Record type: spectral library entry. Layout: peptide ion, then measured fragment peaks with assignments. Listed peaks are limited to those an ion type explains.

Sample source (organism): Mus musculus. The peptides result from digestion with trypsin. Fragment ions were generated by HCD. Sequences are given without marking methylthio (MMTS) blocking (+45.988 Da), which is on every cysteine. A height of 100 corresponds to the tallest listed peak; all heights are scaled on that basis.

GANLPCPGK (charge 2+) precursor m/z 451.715
(301.187,100) <y3>
(547.237,71) <y5>
(243.109,58) <b3>
(86.097,56) <L/I immonium>
(87.056,47) <N immonium>
(70.066,42) <P immonium>
(101.071,39) <a2>
(129.066,32) <b2>
(129.102,30) <y1-H2O>
(200.139,26) <internal-NL-CO>
(183.149,22) <internal-LP-CO>
(147.113,17) <y1>
(328.197,16) <a4>
(84.081,12) <K-NH3 immonium>
(211.144,10) <internal-LP>
(204.134,8) <y2>
(130.086,8) <y1-NH3>
(186.124,7) <y2-H2O>
(283.176,7) <y3-H2O>
(228.135,6) <internal-NL>
(356.193,5) <b4>
(274.121,5) <y5²⁺>
(247.057,4) <internal-PC>
(660.320,4) <y6>
(155.081,3) <internal-PG>
(186.087,2) <internal-AN>
(757.340,1) <y7-NH3>
(215.114,1) <a3>
(158.092,1) <internal-AN-CO>
(219.062,1) <internal-PC-CO>
Est. probability: 99%

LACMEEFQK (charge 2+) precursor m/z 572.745
(86.097,100) <L/I immonium>
(157.134,52) <a2>
(185.129,38) <b2>
(120.081,26) <F immonium>
(960.365,26) <y7>
(258.145,23) <y2-NH3>
(129.102,17) <y1-H2O>
(147.113,14) <y1>
(1031.397,14) <y8>
(680.326,13) <y5>
(101.071,10) <Q immonium>
(84.081,9) <K-NH3 immonium>
(422.241,9) <y3>
(130.086,8) <y1-NH3>
(811.367,8) <y6>
(275.171,8) <y2>
(551.284,7) <y4>
(104.053,7) <M immonium>
(84.045,5) <E-H2O immonium>
(102.056,5) <E immonium>
(334.125,3) <b3>
(539.130,3) <internal-CMEE>
(257.161,3) <y2-H2O>
Est. probability: 99%

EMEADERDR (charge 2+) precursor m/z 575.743
(566.738,100) <prec-H2O²⁺>
(288.148,42) <y4²⁺>
(175.119,29) <y1>
(511.222,28) <y8²⁺>
(381.180,24) <y6²⁺>
(976.368,23) <b8>
(233.095,15) <a2>
(744.326,14) <y6-NH3>
(873.370,12) <y7-NH3>
(673.288,11) <y5-NH3>
(243.080,8) <b2-H2O>
(372.122,7) <b3-H2O>
(445.702,7) <y7²⁺>
(261.090,6) <b2>
(558.266,5) <y4-NH3>
(958.355,4) <b8-H2O>
(446.246,4) <y3>
(345.662,4) <y5²⁺>
(390.133,4) <b3>
(557.279,4) <y4-H2O>
(290.146,3) <y2>
(429.221,3) <y3-NH3>
(279.143,3) <y4-H2O²⁺>
(890.396,3) <y7>
(428.236,2) <y3-H2O>
(861.348,2) <b7>
(316.113,2) <internal-EAD>
(298.103,1) <internal-EAD-H2O>
(443.159,1) <b4-H2O>
(761.354,1) <y6>
(437.191,1) <y7-NH3²⁺>
(401.177,1) <internal-DER>
Est. probability: 99%

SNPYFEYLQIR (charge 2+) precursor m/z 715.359
(968.518,100) <y7>
(233.128,59) <internal-PY-CO>
(821.450,44) <y6>
(1228.632,37) <y9>
(1131.580,36) <y8>
(261.123,34) <internal-PY>
(692.407,31) <y5>
(614.820,28) <y9²⁺>
(202.082,27) <b2>
(136.075,21) <Y immonium>
(120.081,13) <F immonium>
(529.344,12) <y4>
(175.118,12) <y1>
(416.260,10) <y3>
(408.190,10) <internal-PYF>
(242.149,10) <internal-LQ>
(299.134,7) <b3>
(288.202,7) <y2>
(537.232,7) <internal-PYFE>
(282.109,7) <b3-NH3>
(185.056,7) <b2-NH3>
(445.172,6) <b4-NH3>
(277.119,5) <internal-FE>
(101.071,4) <Q immonium>
(700.299,3) <internal-PYFEY>
(212.104,2) <internal-NP>
(706.845,2) <prec-NH3²⁺>
(102.055,2) <E immonium>
Est. probability: 99%